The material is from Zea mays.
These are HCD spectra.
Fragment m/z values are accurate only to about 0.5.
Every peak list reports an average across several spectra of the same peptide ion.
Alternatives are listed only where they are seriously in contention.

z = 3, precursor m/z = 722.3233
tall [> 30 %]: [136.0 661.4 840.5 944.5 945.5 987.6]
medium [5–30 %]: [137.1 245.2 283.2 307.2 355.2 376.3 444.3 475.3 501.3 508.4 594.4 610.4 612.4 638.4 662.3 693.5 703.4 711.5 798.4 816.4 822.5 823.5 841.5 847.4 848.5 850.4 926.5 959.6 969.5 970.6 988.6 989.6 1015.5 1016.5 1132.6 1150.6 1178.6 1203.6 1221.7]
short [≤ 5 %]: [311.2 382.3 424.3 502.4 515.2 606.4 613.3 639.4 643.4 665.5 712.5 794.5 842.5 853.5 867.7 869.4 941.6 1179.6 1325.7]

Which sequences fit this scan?
HPFMVVEFYAPWC(cam)GHC(cam)K
Reliability: 99%

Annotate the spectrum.
136.0,imm. Y
307.2,y2
382.3,b3
424.3,y6^2
444.3,y3
501.3,y4
502.4,y4 isotope
508.4,y8^2
594.4,b5-H2O
612.4,b5
613.3,b5 isotope
643.4,y5-H2O
661.4,y5
662.3,y5 isotope
693.5,b6-H2O
711.5,b6
712.5,b6 isotope
822.5,b7-H2O
823.5,b7-H2O isotope
840.5,b7
841.5,b7 isotope
847.4,y6
848.5,y6 isotope
926.5,y7-H2O
944.5,y7
945.5,y7 isotope
969.5,b8-H2O
970.6,b8-H2O isotope
987.6,b8
988.6,b8 isotope
1015.5,y8
1016.5,y8 isotope
1132.6,b9-H2O
1150.6,b9
1178.6,y9
1179.6,y9 isotope
1203.6,b10-H2O
1221.7,b10
1325.7,y10

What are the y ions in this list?
y2, y3, y4, y5, y6, y7, y8, y9 and y10.

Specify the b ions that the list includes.
b3, b5, b6, b7, b8, b9 and b10.

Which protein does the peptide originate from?
Protein disulfide-isomerase (PDI, P52588), residues 51 to 67.

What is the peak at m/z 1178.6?
m/z 1178.6 = y9; the last 9 residues (YAPWCGHCK), charge 1+.